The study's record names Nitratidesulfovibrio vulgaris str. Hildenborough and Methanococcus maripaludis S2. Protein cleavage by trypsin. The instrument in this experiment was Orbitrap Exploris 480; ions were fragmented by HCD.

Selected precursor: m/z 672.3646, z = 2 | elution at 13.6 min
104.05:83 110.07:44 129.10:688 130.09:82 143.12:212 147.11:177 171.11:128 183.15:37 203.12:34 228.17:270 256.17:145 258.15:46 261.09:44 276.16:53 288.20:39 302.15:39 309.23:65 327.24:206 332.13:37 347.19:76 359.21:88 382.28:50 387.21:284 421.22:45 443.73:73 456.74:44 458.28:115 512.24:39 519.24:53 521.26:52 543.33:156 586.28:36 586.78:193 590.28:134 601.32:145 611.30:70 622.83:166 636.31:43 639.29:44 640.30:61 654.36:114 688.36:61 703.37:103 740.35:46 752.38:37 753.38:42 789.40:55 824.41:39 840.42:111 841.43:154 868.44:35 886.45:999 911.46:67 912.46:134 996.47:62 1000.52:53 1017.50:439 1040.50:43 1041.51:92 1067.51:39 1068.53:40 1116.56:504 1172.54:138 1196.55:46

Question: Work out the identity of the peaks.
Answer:
ion	m/z
y1+	147.11
y2+	276.16
y5+	601.32
y6+	688.36
y7+	789.40
y8+	886.45
y8++	443.73
y9+	1017.50
y10+	1116.56
y11++	622.83
b2+	228.17
b3+	327.24
b4+	458.28
y1-H2O+	129.10
y1-NH3+	130.09
y2-H2O+	258.15
y8-H2O+	868.44
b3-H2O+	309.23
internal KVM	359.21
internal PTSPEV	611.30
immonium M	104.05

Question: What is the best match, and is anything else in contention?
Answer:
  VKVMPTSPEVEK: confident
Another precursor seems to contribute: AVMEAHLAGDAEK (2+, m/z 671.33): b2+ 171.11, b3+ 302.15, y3+ 347.19, y5+ 519.24, y6+ 590.28, b6+ 639.29, y7+ 703.37, b7+ 752.38, y8+ 840.42, y9+ 911.46, y10+ 1040.50